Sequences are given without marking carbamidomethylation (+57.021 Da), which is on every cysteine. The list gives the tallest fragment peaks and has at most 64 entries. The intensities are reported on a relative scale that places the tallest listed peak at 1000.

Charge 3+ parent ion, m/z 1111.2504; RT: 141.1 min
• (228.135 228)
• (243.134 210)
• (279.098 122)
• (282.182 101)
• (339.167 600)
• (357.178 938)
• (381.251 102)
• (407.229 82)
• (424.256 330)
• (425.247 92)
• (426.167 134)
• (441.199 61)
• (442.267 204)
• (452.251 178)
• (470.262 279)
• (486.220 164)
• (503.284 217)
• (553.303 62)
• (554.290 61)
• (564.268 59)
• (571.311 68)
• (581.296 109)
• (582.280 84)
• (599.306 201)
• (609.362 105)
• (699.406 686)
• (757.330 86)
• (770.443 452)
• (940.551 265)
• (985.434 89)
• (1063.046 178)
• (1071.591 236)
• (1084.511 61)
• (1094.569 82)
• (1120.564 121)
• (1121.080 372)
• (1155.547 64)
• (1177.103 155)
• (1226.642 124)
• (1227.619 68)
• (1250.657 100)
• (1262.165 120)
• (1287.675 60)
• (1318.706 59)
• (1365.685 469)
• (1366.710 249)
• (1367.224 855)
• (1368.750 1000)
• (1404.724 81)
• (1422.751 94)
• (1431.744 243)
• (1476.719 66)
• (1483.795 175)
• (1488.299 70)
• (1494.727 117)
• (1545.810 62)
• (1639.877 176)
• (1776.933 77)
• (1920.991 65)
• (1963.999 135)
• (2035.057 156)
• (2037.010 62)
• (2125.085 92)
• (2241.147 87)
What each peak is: 228.135 = int LN, 243.134 = b2, 282.182 = int PLA, 339.167 = b3-H2O, 357.178 = b3, 381.251 = int PLAV, 424.256 = int PVGAV, 442.267 = y9^2, 452.251 = b4-H2O, 470.262 = b4, 503.284 = y5, 553.303 = int PVGAVE, 571.311 = a5, 581.296 = b5-H2O, 582.280 = b5-NH3, 599.306 = b5, 609.362 = int PLAVLD, 699.406 = y7, 770.443 = y8, 940.551 = y10, 1063.046 = y22^2, 1071.591 = y11, 1120.564 = y23^2, 1177.103 = y24^2, 1226.642 = y25^2, 1262.165 = y26^2, 1318.706 = y27^2, 1367.224 = y28^2, 1368.750 = y14, 1422.751 = y29-H2O^2, 1431.744 = y29^2, 1483.795 = y15, 1488.299 = y30^2, 1639.877 = y17, 1776.933 = y18, 1920.991 = y20, 1963.999 = b19, 2125.085 = y22
Matches:
#1 ELNIEPLAVLDGFGSHGVDPSIMGIAPVGAVEK (0.98)
Modifications: none; Chemical formula: C149H239N37O47S; Matched intensity: 75%; Backbone bonds with an ion: 21 of 32; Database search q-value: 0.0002; Protein: Probable acetyl-CoA acyltransferase (SAV0354, Q99WM3); Protein positions: 267-299; Protein's organism: Staphylococcus aureus; Measured neutral mass: 3330.729 Da; Residues the ladder does not order: E1-L2, G12-F13, G14-S15, G17-V18, P20-I22, P27-V28, G29-K33

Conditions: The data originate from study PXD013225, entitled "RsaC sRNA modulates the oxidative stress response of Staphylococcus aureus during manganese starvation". Material from Staphylococcus aureus was analysed. Recorded for this sample: material: cytoplasmic proteins; method: label-free nanoLC-MS/MS. Enzyme used for proteolysis: trypsin.